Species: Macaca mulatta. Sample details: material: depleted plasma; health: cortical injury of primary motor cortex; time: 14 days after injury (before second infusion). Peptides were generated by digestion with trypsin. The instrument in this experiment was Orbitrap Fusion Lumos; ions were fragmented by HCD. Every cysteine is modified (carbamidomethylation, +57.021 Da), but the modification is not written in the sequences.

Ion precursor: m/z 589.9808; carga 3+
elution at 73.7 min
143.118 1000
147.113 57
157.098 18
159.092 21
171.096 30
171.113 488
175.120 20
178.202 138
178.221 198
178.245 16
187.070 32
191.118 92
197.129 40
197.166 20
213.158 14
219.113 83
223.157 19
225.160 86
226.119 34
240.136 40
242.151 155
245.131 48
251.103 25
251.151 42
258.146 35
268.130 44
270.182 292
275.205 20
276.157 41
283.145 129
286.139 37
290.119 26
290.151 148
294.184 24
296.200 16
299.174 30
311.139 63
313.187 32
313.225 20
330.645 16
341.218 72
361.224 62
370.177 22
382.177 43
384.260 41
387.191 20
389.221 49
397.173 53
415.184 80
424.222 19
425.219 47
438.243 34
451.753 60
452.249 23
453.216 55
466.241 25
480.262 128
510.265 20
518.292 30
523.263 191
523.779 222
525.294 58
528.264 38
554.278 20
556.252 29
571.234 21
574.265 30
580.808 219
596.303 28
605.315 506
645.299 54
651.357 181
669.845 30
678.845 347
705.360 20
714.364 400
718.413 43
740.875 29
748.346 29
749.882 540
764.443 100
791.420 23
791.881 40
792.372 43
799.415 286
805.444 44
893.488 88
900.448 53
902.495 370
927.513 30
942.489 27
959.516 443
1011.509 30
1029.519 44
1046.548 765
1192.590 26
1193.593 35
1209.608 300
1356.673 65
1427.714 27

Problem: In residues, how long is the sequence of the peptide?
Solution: 17 residues long.

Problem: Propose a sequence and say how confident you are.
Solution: GIVAAFYSGPSLSNKEK - very high

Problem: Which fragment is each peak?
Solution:
- a2, 143.118
- y1, 147.113
- b2, 171.113
- int AF-CO, 191.118
- int IV, 213.158
- int AF, 219.113
- int VAA, 242.151
- int YS, 251.103
- y2-H2O, 258.146
- b3, 270.182
- y2, 276.157
- int FY-CO, 283.145
- int AAF, 290.151
- int FY, 311.139
- a4, 313.225
- b4, 341.218
- int AFY, 382.177
- int VAAF, 389.221
- y8 2+, 451.753
- int AAFY, 453.216
- y9 2+, 480.262
- y4, 518.292
- y10 2+, 523.779
- y11-H2O 2+, 596.303
- y12-H2O 2+, 669.845
- y12 2+, 678.845
- y13-H2O 2+, 705.360
- y13 2+, 714.364
- y6, 718.413
- y14-H2O 2+, 740.875
- y14 2+, 749.882
- y15 2+, 799.415
- y7, 805.444
- y8, 902.495
- y9-NH3, 942.489
- y9, 959.516
- y10-NH3, 1029.519
- y10, 1046.548
- y11-NH3, 1192.590
- y11-NH3 13C, 1193.593
- y11, 1209.608
- y12, 1356.673
- y13, 1427.714

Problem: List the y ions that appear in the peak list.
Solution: y1, y2, y4, y6, y7, y8, y9, y10, y11, y12, y13, y14 and y15.

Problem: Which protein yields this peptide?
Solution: Phosphatidylinositol-glycan-specific phospholipase D (EGK_21153, G8F1B1), residues 555 to 571; it is shared, with other genes numbering 1.